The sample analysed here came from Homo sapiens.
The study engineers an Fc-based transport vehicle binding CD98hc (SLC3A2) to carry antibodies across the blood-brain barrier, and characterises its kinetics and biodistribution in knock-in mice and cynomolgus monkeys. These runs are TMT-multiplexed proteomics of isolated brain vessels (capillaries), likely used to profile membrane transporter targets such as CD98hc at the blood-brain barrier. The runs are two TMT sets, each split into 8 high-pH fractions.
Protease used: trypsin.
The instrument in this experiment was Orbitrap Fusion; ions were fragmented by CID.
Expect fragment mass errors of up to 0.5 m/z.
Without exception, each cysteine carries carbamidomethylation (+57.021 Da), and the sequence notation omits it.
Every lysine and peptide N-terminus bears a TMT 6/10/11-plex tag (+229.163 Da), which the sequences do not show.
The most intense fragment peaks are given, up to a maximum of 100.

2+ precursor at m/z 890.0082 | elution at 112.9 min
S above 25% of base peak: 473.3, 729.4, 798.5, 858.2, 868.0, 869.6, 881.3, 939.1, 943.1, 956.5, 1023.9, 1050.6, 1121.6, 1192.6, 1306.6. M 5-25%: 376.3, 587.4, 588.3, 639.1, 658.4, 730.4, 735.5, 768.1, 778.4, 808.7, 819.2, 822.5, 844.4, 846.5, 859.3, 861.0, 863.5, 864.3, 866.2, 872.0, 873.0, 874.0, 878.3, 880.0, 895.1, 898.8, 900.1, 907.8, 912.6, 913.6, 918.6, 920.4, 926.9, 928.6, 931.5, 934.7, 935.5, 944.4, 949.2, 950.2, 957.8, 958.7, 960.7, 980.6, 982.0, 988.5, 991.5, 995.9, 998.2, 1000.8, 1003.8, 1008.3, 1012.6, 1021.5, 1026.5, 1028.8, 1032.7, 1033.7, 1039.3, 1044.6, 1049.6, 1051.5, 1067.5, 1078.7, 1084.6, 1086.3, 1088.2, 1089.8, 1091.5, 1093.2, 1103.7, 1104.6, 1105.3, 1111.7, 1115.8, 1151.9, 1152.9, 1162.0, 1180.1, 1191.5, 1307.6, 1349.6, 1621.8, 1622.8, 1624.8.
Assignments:
376.3	y1 +K
473.3	y2 +P
587.4	y3 +N
658.4	y4 +A
729.4	y5 +A
844.4	y6 +D
1044.6	y8 +SL
1349.6	y11 +GTF
588.3	b4
735.5	b5 +F
822.5	b6 +S
935.5	b7 +L
1050.6	b8 +D
1121.6	b9 +A
1192.6	b10 +A
1306.6	b11 +N
1026.5	y8-18
881.3	parent-18^2
730.4	y5 M+1
1051.5	b8 M+1
1307.6	b11 M+1
Suggested sequence: SLGTFSLDAANPK
Estimated confidence: confident
Modified residues: only the fixed ones; Monoisotopic mass: 1777.9980 Da; Error: +2.2 ppm; Explained intensity: 34%; Bonds covered: 10 of 12; Neutral mass: 1778.002 Da